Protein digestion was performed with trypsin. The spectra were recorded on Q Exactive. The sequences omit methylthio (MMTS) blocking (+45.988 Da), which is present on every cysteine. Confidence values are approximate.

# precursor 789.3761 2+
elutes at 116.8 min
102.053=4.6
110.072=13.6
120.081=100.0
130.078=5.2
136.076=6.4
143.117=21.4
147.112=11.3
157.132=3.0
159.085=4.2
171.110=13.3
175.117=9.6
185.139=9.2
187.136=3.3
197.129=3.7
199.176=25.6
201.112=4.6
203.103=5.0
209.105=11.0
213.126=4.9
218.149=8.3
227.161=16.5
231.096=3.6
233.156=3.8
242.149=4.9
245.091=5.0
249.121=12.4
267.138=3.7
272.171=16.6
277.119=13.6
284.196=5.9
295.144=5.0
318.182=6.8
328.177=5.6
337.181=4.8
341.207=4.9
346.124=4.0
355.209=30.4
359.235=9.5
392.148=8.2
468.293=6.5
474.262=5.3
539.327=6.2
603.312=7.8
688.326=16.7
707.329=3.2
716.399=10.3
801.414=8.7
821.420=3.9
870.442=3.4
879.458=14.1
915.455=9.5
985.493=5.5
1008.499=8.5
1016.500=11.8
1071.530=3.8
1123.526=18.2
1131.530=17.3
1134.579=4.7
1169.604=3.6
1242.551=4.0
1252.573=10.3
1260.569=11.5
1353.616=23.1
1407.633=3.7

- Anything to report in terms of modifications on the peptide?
  No reportable modification.

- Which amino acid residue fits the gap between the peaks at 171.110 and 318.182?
  A residue mass of 147.068, that of phenylalanine (F), matches the observed gap of 147.072.

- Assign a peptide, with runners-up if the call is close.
  GLFEDTNLCAIHAK - 0.99

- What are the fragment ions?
  147.11: y1 | 218.15: y2 | 355.21: y3 | 468.29: y4 | 539.33: y5 | 688.33: y6 | 801.41: y7 | 915.46: y8 | 1016.50: y9 | 1131.53: y10 | 1260.57: y11 | 1407.63: y12 | 171.11: b2 | 318.18: b3 | 1242.55: y11-H2O | 707.33: b13-H2O++ | 143.12: a2 | 209.11: int. HA | 249.12: int. FE-CO | 277.12: int. FE | 346.12: int. EDT | 392.15: int. FED | 102.05: imm. E | 110.07: imm. H | 120.08: imm. F

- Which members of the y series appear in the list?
  y1, y2, y3, y4, y5, y6, y7, y8, y9, y10, y11 and y12.

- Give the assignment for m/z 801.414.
  The peak at m/z 801.414 is the ion y7, which here means the last 7 residues (LCAIHAK), charge 1+.

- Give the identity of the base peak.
  m/z 120.081: imm. F, the immonium ion of phenylalanine.

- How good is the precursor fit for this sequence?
  The computed m/z is 789.3762; the error is therefore -0.1 ppm.